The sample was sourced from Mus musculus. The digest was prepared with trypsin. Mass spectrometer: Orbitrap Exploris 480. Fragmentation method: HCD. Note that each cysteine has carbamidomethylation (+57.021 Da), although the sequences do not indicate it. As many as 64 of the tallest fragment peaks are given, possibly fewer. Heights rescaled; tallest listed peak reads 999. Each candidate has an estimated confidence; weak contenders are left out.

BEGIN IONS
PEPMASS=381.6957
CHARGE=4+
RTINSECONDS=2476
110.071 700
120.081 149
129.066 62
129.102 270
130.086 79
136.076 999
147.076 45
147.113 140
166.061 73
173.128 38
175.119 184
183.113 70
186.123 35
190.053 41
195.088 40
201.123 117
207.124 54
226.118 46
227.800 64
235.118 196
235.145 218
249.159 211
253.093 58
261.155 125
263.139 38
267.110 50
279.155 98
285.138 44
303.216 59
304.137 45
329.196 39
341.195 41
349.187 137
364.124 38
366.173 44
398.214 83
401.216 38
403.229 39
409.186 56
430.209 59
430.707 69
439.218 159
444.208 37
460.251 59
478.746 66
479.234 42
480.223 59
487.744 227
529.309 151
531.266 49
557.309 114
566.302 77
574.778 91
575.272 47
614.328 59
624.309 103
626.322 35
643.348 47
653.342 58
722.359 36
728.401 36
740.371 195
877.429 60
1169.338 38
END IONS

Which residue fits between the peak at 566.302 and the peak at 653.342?
Gap 87.040: serine (S), residue mass 87.032.

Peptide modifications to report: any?
Negative.

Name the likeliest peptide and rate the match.
1. VYISSPHSSPAHNK (99%)

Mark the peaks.
110.071 = Imm-H; 129.102 = y1-18; 130.086 = y1-17; 136.076 = Imm-Y; 147.113 = y1; 173.128 = int IS-28; 183.113 = int IS-18; 201.123 = int IS; 207.124 = int PH-28; 235.118 = int PH; 235.145 = a2; 261.155 = y2; 263.139 = b2; 398.214 = y3; 409.186 = int SSPH; 430.209 = y8-18^2; 430.707 = y8-17^2; 439.218 = y8^2; 478.746 = y9-18^2; 479.234 = y9-17^2; 487.744 = y9^2; 531.266 = y10^2; 566.302 = y5; 574.778 = y11^2; 653.342 = y6; 722.359 = y7-18; 740.371 = y7; 877.429 = y8

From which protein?
WD repeat-containing protein 11 (Wdr11, Q8K1X1), residues 201 to 214.

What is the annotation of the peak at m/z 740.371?
The identity of the m/z 740.371 peak is y7: the last 7 residues (SSPAHNK), charge 1+.

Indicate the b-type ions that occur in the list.
b2.